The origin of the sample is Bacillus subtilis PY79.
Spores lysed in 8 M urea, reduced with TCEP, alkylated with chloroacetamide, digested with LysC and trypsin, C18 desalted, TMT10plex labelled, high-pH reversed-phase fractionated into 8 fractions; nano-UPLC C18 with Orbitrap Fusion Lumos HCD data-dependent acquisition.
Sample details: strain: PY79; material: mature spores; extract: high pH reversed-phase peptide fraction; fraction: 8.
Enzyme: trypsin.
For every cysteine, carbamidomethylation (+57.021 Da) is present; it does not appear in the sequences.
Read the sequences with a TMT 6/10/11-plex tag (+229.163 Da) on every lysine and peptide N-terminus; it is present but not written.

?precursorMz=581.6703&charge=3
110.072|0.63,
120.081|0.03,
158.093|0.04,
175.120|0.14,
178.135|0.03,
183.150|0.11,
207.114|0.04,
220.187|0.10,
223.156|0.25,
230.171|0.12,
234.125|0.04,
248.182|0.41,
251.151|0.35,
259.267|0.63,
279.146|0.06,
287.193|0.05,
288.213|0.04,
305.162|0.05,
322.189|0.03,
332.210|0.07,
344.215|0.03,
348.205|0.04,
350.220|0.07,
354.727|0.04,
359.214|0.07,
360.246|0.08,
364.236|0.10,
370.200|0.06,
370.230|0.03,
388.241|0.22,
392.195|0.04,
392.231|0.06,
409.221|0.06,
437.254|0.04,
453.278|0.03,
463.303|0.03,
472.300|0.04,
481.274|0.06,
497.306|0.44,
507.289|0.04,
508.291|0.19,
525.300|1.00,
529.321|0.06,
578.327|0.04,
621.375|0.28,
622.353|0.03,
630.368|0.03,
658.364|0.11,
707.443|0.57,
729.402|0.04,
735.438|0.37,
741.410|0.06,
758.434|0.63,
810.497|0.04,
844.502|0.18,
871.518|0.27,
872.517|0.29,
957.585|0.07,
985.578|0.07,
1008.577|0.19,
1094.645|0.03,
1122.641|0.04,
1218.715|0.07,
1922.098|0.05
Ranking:
1. GTHPIHLHLVSFR (confidence 0.99)
Mods: only the fixed ones; Elemental formula: C78[13C]4H128N23[15N]O18; Calculated mass: 1741.9943 Da; Precursor mass error: -3.0 ppm; Bonds covered: 12 of 12; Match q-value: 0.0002; Taxon: Bacillus subtilis; Stretches of unproven order: none
Fragment annotation: 110.072 (Imm-H), 120.081 (Imm-F), 158.093 (y1-NH3), 175.120 (y1), 223.156 (int(IH-CO)), 230.171 (cleaved tag), 251.151 (int(IH)), 287.193 (b1), 305.162 (y2-NH3), 322.189 (y2), 348.205 (int(HPI)), 350.220 (int(HLV)), 359.214 (b5-H2O++), 360.246 (a2), 364.236 (int(IHL)), 370.230 (b2-H2O), 388.241 (b2), 392.195 (y3-NH3), 409.221 (y3), 437.254 (int(HLVS)), 463.303 (int(LHLV)), 497.306 (a3), 507.289 (b3-H2O), 508.291 (y4), 525.300 (b3), 621.375 (y5), 622.353 (b4), 707.443 (a5), 735.438 (b5), 741.410 (y6-NH3), 758.434 (y6), 871.518 (y7), 872.517 (y7 isotope), 957.585 (a7), 985.578 (b7), 1008.577 (y8), 1094.645 (a8), 1122.641 (b8), 1218.715 (y10)